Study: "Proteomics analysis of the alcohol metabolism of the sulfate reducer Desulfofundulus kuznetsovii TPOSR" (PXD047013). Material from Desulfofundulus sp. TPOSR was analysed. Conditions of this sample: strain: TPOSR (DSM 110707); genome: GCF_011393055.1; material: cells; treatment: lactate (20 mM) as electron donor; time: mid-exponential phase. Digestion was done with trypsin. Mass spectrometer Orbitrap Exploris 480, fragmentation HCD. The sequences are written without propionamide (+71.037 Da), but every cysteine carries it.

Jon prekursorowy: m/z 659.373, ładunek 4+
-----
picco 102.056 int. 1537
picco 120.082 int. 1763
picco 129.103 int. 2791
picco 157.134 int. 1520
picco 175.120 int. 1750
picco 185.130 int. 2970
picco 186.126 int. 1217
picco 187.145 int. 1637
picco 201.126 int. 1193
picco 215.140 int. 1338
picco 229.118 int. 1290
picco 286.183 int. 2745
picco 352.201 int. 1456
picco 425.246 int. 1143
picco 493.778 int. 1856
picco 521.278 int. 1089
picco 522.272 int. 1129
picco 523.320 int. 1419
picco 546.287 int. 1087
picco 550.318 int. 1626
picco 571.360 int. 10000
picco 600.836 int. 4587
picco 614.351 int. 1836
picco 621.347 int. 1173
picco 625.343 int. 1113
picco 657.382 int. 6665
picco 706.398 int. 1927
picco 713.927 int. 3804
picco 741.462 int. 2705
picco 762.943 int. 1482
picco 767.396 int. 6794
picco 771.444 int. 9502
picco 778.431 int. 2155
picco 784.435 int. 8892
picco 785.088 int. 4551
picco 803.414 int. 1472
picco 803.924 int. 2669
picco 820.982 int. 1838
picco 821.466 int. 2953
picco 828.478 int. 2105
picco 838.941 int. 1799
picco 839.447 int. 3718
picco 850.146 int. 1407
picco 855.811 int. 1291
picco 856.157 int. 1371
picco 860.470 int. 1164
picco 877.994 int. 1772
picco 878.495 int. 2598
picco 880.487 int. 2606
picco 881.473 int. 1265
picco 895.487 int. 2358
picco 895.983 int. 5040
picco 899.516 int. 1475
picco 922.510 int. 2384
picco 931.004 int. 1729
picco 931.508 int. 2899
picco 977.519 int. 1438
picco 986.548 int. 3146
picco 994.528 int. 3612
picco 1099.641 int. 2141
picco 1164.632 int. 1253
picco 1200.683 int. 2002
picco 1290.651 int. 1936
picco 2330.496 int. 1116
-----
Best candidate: IPVNVDELNVDLLTISGHKIYGPK
Confidence: 90%
Modified residues: none; Chemical formula: C120H196N30O36; Monoisotopic mass: 2633.4429 Da; From protein: Cysteine desulfurase IscS (iscS, A0A1M6IDC8); Residues: 185-208; Neutral mass: 2633.463 Da; Residues whose order the peaks leave open: I1-V5, D6-E7, G17-K24
Fragment matches: 771.444 [y14^2], 767.396 [b7], 657.382 [y12^2], 600.836 [y11^2], 713.927 [y13^2], 994.528 [b9], 986.548 [y9], 129.103 [y1-H2O], 880.487 [b8], 878.495 [y16^2+i], 1099.641 [y10], 1200.683 [y11], 493.778 [y9^2], 820.982 [y15^2], 877.994 [y16^2], 550.318 [y10^2], 102.056 [immonium E], 762.943 [y14-NH3^2], 899.516 [y8], 977.519 [b9-NH3], 523.320 [b5]